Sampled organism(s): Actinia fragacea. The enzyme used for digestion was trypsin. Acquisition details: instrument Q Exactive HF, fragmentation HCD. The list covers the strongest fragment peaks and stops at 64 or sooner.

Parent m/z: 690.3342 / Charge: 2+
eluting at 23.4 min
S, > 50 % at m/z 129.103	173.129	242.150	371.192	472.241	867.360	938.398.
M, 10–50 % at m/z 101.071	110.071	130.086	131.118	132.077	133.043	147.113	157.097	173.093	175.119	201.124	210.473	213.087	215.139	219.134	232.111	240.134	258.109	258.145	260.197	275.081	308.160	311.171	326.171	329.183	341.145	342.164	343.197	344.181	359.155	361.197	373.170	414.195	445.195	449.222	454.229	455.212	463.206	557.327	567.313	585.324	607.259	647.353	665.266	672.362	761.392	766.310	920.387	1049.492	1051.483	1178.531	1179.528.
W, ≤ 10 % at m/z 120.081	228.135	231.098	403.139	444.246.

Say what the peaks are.
Q immonium (101.071) | a2 (129.103) | C(cam) immonium (133.043) | b2 (157.097) | y1 (175.119) | b3-H2O (240.134) | b3 (258.145) | b4-H2O (311.171) | b4 (329.183) | y3-H2O (445.195) | y3 (463.206) | y5 (665.266) | y6 (766.310) | y7 (867.360) | y8-H2O (920.387) | y8 (938.398) | y9 (1051.483)

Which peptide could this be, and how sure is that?
GVTALATTSDC[Carbamidomethyl]QR
Chance of being right: 0.99
Lower-ranked matches: none close

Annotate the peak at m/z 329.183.
m/z 329.183 = b4; the first 4 residues (GVTA), charge 1+.